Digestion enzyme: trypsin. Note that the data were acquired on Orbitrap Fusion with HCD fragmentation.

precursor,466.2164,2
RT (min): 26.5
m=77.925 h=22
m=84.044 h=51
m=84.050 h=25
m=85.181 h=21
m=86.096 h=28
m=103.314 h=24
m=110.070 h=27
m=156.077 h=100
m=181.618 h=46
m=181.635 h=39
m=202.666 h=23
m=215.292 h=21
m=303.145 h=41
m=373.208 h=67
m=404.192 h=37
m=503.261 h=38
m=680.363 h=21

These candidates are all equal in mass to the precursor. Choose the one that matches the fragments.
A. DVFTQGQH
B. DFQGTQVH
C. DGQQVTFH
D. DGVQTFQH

Answer: C

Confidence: 0.99
Interpreted peaks:
m/z 156.08: y1
m/z 303.15: y2
m/z 404.19: y3
m/z 503.26: y4
m/z 84.04: immonium Q-17
m/z 110.07: immonium H